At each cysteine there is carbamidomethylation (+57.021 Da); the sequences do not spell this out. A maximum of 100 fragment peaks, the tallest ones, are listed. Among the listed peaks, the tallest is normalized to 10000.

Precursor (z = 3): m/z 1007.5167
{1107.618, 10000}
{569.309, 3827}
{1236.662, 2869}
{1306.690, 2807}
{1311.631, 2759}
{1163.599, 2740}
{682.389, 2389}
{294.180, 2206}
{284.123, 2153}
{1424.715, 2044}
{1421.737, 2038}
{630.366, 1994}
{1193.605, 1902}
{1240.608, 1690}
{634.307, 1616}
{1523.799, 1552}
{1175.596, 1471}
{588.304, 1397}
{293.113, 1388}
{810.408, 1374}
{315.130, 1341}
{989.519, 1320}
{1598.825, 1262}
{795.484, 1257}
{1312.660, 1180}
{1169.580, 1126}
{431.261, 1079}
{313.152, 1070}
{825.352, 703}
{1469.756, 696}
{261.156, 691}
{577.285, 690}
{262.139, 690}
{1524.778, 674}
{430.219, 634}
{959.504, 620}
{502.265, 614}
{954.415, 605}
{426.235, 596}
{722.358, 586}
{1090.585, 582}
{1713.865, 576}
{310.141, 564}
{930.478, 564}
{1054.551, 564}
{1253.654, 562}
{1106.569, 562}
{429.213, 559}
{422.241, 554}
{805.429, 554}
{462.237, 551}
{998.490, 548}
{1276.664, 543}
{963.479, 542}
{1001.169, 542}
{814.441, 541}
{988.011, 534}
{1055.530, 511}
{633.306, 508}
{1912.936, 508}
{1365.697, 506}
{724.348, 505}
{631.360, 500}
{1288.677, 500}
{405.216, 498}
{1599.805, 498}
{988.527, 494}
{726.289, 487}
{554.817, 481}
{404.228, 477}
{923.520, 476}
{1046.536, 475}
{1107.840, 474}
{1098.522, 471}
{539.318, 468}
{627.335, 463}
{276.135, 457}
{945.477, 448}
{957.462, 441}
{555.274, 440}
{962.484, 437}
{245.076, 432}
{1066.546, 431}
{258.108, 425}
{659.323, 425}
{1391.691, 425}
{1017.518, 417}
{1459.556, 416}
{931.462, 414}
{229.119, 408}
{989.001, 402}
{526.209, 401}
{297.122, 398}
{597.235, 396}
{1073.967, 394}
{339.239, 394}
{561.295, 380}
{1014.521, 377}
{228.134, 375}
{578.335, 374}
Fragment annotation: 294.180 = y2, 422.241 = y3, 569.309 = y4, 682.389 = y5, 795.484 = y6, 923.520 = y7, 1107.618 = y9, 1236.662 = y10, 1421.737 = y12, 1713.865 = y14, 502.265 = b5, 630.366 = b6, 959.504 = b9, 1106.569 = b10, 1193.605 = b11, 1306.690 = b12, 1469.756 = b13, 1912.936 = b17, 1169.580 = b21++, 404.228 = y3-H2O, 405.216 = y3-NH3, 1090.585 = y9-NH3, 1175.596 = b11-H2O, 588.304 = b11-H2O++, 1288.677 = b12-H2O, 1001.169 = precursor-H2O+++, 258.108 = int QE, 276.135 = int FQ, 293.113 = int YE, 297.122 = int EGQ-H2O, 313.152 = int PSQ, 315.130 = int EGQ, 339.239 = int PLK, 426.235 = int PSQI, 539.318 = int PSQII
Proposed peptides: {"FSGPLKPMTFSIYEGQEPSQIIFQFK at M+1": 0.90}
Modified residues: none
Calculated monoisotopic mass: 3018.5201 Da
Protein: Cadherin-17 (CDH17, Q12864)
Protein positions: 27-52
Species: Homo sapiens
Order taken from the database: F1-L5, P7-T9, G15-Q16, P18-S19, F25-K26

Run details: The sample under study is from Homo sapiens. The study asks how the preservation method of human colon mucosal biopsies affects quantitative proteome results. Biopsies from two healthy participants were snap frozen, stored in RNAlater, or formalin-fixed and paraffin-embedded either immediately or after 30 min at room temperature. Three biopsies per method and participant were analysed by label-free proteomics. The proteins were cleaved with trypsin. The peptide ions were fragmented by HCD.